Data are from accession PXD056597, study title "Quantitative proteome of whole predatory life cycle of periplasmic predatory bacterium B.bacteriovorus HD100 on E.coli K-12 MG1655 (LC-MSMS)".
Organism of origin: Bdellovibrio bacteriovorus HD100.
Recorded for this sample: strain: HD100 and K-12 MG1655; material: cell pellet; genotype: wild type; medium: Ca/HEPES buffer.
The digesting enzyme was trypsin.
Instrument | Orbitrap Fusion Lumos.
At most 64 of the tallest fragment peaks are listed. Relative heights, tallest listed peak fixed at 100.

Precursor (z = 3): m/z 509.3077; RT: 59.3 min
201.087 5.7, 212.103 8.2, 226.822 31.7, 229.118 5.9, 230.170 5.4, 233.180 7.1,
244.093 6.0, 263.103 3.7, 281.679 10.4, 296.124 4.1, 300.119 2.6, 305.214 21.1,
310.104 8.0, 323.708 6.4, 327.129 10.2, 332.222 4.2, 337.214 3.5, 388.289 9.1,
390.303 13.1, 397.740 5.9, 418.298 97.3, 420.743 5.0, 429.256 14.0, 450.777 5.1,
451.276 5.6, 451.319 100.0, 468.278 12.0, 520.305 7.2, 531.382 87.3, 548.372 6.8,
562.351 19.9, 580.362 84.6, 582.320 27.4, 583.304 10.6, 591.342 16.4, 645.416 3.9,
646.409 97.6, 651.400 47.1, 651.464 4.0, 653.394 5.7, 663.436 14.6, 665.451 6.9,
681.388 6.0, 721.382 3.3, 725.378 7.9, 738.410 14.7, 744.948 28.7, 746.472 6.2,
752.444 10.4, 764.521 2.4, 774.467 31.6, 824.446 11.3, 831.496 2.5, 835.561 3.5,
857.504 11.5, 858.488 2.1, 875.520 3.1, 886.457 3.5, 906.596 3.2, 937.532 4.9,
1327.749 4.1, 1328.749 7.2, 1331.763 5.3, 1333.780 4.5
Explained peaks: y1 = 451.319; y2 = 580.362; y3 = 651.400; y4 = 752.444; b1 = 418.298; b2 = 531.382; b3 = 646.409; b4 = 774.467; b5 = 875.520; y2-H2O = 562.351; y2-H2O++ = 281.679; b5-H2O = 857.504; b5-NH3 = 858.488; a1 = 390.303; a4 = 746.472; int(AE) = 201.087; int(LD) = 229.118; int(DQ) = 244.093; intact tag = 305.214
Sequence: [TMTpro]-LLDQTAEK[TMTpro]
Assignment confidence: very strong
PTMs: a TMTpro tag on the N-terminus and a TMTpro tag on K8; Elemental formula: C55[13C]14H118N12[15N]4O21; Cleavages seen: 7 of 7; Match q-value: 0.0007; Protein's organism: Bdellovibrio bacteriovorus; Neutral mass: 1524.901 Da; Order not fixed by the main ion series: none